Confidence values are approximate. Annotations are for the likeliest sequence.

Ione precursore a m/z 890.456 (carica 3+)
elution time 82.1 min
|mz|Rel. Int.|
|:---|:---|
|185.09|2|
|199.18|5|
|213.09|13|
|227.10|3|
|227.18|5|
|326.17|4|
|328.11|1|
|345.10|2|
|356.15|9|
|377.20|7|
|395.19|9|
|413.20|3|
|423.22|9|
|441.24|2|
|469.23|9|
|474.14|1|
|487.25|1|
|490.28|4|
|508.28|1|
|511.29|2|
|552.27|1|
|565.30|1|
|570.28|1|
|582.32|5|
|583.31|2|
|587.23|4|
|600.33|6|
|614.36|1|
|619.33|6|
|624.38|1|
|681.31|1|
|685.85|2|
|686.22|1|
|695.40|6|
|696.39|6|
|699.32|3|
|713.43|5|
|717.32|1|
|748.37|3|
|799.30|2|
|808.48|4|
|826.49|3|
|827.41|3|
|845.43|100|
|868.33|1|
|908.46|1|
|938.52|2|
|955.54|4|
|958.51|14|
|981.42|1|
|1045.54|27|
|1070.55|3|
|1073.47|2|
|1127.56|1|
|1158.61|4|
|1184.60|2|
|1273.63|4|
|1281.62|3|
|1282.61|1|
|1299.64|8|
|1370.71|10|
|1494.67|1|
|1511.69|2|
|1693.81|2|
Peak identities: 377.20 -> y3 +TEK, 490.28 -> y4 +I, 619.33 -> y5 +E, 748.37 -> y6 +E, 845.43 -> y7 +P, 423.22 -> y7(2+), 958.51 -> y8 +I, 1045.54 -> y9 +S, 1158.61 -> y10 +L, 1273.63 -> y11 +D, 1370.71 -> y12 +P, 685.85 -> y12(2+), 227.18 -> b2 +IL, 600.33 -> b6, 713.43 -> b7 +L, 826.49 -> b8 +L, 955.54 -> b9 +E, 1070.55 -> b10 +D, 1184.60 -> b11 +N, 1299.64 -> b12 +D, 1511.69 -> b14 +PD, 827.41 -> y7-18, 582.32 -> b6-18, 583.31 -> b6-17, 695.40 -> b7-18, 696.39 -> b7-17, 808.48 -> b8-18, 938.52 -> b9-17, 1281.62 -> b12-18, 1282.61 -> b12-17, 1494.67 -> b14-17, 1693.81 -> b16-18, 199.18 -> a2, 185.09 -> internal DP-28, 213.09 -> internal DP, 227.10 -> internal PE, 326.17 -> internal PDL, 328.11 -> internal DPD, 345.10 -> internal DND, 356.15 -> internal PEE, 413.20 -> internal PDLS, 474.14 -> internal EDND, 570.28 -> internal PEEIT, 699.32 -> internal PEEITE
Assignment: ILASNTLLEDNDPDLSIPEEITEK (prob. 0.99)
Mods: none; Formula: C115H189N27O45; Monoisotopic mass: 2668.3331 Da; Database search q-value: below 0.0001; Neutral mass: 2668.346 Da

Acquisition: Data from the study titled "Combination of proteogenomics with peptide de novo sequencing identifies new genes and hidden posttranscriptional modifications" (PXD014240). Organism(s): Sordaria macrospora. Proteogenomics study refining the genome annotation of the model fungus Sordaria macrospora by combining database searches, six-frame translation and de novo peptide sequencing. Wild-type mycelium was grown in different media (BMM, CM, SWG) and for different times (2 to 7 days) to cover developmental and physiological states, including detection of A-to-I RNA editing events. Sample details: strain: R19027 (wild type); genotype: wild type; genome: PRJNA391581; material: mycelium; time: 7 days; medium: BMM liquid medium; method: trypsin digestion, pH 8. Proteins were proteolysed with trypsin.